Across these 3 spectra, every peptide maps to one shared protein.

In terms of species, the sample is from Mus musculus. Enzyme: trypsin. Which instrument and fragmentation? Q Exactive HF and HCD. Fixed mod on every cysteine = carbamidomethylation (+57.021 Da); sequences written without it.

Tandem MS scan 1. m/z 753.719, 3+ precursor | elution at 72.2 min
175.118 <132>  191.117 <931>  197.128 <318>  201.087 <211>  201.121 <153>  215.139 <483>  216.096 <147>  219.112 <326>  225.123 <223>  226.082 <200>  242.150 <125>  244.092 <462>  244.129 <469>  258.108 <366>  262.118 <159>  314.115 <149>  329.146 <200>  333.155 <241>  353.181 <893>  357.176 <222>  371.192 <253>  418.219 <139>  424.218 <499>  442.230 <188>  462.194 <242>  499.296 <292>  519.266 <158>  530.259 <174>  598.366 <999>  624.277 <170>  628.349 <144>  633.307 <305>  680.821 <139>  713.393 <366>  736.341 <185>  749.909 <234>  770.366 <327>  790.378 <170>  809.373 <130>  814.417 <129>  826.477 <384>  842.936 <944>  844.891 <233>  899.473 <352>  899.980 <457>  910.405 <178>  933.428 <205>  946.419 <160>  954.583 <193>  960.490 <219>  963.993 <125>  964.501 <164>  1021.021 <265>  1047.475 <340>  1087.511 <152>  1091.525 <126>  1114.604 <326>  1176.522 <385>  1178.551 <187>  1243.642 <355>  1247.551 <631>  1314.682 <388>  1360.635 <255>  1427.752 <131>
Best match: AFNELGEALAECKLDVRVPQ
How sure: 0.99
Assigned peaks:
  191.117 a2
  197.128 int VP
  201.087 int EA
  216.096 int NE-CO
  219.112 b2
  226.082 int NE-H2O
  244.092 int NE
  244.129 y2
  258.108 int GEA
  262.118 int FN
  333.155 b3
  357.176 int NEL
  462.194 b4
  499.296 y4
  598.366 y5
  713.393 y6
  749.909 y13++
  826.477 y7
  842.936 y15++
  899.473 y16++
  899.980 y16++ isotope
  963.993 y17++
  964.501 y17++ isotope
  1021.021 y18++
  1114.604 y9
  1243.642 y10
  1314.682 y11
  1427.752 y12
Probable co-eluting peptide: ELQAMAEQLAENYHNTWGR [z=3] - y1 175.118, b3 371.192, y3 418.219, b4 442.230, y4 519.266, y5 633.307, y6 770.366, y7 933.428, y8 1047.475, y9 1176.522, y10 1247.551, y11 1360.635

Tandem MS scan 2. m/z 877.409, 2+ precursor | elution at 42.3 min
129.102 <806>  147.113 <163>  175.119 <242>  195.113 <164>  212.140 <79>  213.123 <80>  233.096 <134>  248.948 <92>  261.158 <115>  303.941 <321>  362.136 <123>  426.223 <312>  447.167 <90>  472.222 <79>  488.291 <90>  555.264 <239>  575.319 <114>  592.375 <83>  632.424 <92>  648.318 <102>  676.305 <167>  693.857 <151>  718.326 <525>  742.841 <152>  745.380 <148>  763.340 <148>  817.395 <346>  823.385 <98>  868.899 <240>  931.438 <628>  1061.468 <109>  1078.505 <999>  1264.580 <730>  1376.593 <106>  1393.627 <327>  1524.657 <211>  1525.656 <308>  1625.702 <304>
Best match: KTMEWFNVYEHNR
How sure: 0.99
Assigned peaks:
  175.119 y1
  212.140 b2-H2O
  213.123 b2-NH3
  233.096 int TM
  362.136 int TME
  426.223 y3
  447.167 int MEW
  472.222 b4-H2O
  555.264 y4
  648.318 a5
  676.305 b5
  718.326 y5
  817.395 y6
  823.385 b6
  868.899 precursor-NH3++
  931.438 y7
  1061.468 y8-NH3
  1078.505 y8
  1264.580 y9
  1376.593 y10-NH3
  1393.627 y10
  1524.657 y11
  1525.656 y11 isotope
  1625.702 y12

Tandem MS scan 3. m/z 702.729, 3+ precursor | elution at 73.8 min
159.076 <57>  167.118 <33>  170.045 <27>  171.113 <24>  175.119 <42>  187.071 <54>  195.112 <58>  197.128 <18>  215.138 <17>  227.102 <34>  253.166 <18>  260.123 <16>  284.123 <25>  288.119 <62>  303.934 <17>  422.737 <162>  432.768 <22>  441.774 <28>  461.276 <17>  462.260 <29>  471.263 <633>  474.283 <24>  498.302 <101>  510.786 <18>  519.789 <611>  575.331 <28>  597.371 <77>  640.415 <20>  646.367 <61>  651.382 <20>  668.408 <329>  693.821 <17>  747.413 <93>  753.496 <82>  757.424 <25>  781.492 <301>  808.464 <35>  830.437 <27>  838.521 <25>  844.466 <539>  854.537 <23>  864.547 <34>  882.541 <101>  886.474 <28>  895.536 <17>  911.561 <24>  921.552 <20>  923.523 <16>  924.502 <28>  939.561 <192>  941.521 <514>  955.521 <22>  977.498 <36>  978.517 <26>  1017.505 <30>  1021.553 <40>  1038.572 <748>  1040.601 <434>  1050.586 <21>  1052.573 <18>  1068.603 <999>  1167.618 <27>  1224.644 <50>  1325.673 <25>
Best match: LRLDVAITGEPPPTATWLR
How sure: 0.99
Assigned peaks:
  159.076 int TG
  167.118 int PP-CO
  171.113 int VA
  175.119 y1
  187.071 int GE
  195.112 int PP
  197.128 int IT-H2O
  215.138 int IT
  227.102 int EP
  253.166 b2-NH3
  284.123 int GEP
  288.119 int TGE
  422.737 y7++
  432.768 b8-H2O++
  441.774 b8++
  461.276 b9-H2O++
  462.260 y8-H2O++
  471.263 y8++
  474.283 y3
  498.302 b4
  510.786 y9-H2O++
  519.789 y9++
  575.331 y4
  597.371 b5
  640.415 a6
  646.367 y5
  651.382 b6-NH3
  668.408 b6
  747.413 y6
  753.496 a7
  757.424 b15-H2O++
  781.492 b7
  844.466 y7
  882.541 b8
  911.561 a9
  921.552 b9-H2O
  939.561 b9
  941.521 y8
  1021.553 y9-NH3
  1038.572 y9
  1050.586 b10-H2O
  1068.603 b10
  1167.618 y10
  1224.644 y11
  1325.673 y12

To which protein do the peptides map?
Myosin-binding protein C, fast-type (Mybpc2, Q5XKE0).

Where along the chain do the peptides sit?
LRLDVAITGEPPPTATWLR (557-575), KTMEWFNVYEHNR (970-982), AFNELGEALAECKLDVRVPQ (1117-1136).

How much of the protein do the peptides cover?
The sequence coverage is 52 of 1136 residues, equal to 5%.